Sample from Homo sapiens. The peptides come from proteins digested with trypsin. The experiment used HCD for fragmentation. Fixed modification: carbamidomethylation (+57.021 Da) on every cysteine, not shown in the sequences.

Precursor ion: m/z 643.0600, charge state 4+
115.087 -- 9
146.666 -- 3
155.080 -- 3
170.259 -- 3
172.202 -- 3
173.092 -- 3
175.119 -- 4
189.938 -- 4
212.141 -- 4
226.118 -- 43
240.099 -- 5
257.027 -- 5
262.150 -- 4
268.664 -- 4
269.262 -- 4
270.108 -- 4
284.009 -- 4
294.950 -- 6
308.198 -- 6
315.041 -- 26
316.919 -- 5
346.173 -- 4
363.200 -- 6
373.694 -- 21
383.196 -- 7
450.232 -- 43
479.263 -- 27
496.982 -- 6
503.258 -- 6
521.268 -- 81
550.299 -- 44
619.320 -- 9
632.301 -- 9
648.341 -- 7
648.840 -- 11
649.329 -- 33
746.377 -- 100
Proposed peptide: EASLGTQEQNQSPPLGNAPQASTSR isolated at M+1, outside chance, 25%; alternatively EASLGTQEQN(deam)QSPPLGNAPQASTSR, outside chance, 25%; alternatively EASLGTQEQNQ(deam)SPPLGNAPQASTSR, outside chance, 10%; alternatively EASLGTQ(deam)EQNQSPPLGNAPQASTSR, outside chance, 10%
Ion assignments (best match): 175.12: y(1), 262.15: y(2), 363.20: y(3), 450.23: y(4), 521.27: y(5), 649.33: y(6), 746.38: y(7), 373.69: y(7)^2+, 648.34: y(13)^2+, 346.17: y(3)-17, 503.26: y(5)-18, 632.30: y(6)-17, 270.11: b(3)-18, 383.20: b(4)-18, 173.09: a(2), 226.12: internal PQ, 308.20: internal PPL, 479.26: internal PPLGN, 550.30: internal PPLGNA, 648.84: y(13)^2+ M+1